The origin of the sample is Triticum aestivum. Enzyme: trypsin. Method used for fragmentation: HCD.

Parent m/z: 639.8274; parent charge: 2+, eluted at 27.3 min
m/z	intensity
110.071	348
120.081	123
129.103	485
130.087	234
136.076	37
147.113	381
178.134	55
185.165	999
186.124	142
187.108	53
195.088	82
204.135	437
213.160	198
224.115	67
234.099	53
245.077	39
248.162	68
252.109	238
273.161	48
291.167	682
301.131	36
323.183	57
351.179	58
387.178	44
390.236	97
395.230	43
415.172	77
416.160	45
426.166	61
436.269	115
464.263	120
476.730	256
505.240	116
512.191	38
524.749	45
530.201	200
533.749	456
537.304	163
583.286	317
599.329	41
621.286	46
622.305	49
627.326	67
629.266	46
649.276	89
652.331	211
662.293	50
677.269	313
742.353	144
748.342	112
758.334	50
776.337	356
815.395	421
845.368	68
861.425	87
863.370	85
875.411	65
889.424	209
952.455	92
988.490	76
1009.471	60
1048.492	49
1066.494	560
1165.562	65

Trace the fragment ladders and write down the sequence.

Precursor (2+) at m/z 639.8274: neutral mass 1277.640 Da.

Here is the y series, read from the C-terminus and starting from water plus a proton (19.018):
y1 147.113: +128.095 = K
y2 204.135: +57.022 = G
y3 291.167: +87.032 = S
y4 390.236: +99.069 = V
y5 537.304: +147.068 = F
y6 652.331: +115.027 = D
y7 815.395: +163.064 = Y
y8 952.455: +137.060 = H
y9 1009.471: +57.016 = G
y10 1066.494: +57.023 = G
y11 1165.562: +99.068 = V
From the last y ion to the whole peptide (MH+): 113.09 = L/I

Beginning at a proton (1.007), read the b ions from the N-terminus:
b2 213.160: +212.153 = a gap consistent with L/I + V
b 464.263: +251.103 = a gap consistent with H + N
b 627.326: +163.063 = Y
b 742.353: +115.027 = D
b 889.424: +147.071 = F
b 988.490: +99.066 = V
Step from the final b ion to the whole peptide (MH+ - H2O): 272.15 = a stretch that the mass alone does not identify

This spectrum was matched to LVGGHYDFVSGK, which has a computed mass of 1277.640 Da. Telling L from I takes more than these masses.

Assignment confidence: secure
Peak assignments: a2 185.165, y3 291.167, y10 1066.494, y1-H2O 129.103, y10 2+ 533.749, y2 204.135, y7 815.395, y1 147.113, imm(H) 110.071, y11 2+ 583.286, y8 2+ 476.730, internal GGH 252.109, y1-NH3 130.087, y6 652.331, b8 889.424, b2 213.160, y5 537.304, b7 742.353, y2-H2O 186.124, imm(F) 120.081, b5 464.263, y9 2+ 505.240, a5 436.269, y4 390.236, y8 952.455, a8 861.425, internal GH 195.088, internal GGHY 415.172, b9 988.490, b6 627.326, y11 1165.562, internal YDF 426.166, y9 1009.471, internal VGGH 351.179, y2-NH3 187.108, y10-H2O 1048.492, internal HYD 416.160, y10-H2O 2+ 524.749, a6 599.329, imm(Y) 136.076, internal HY 301.131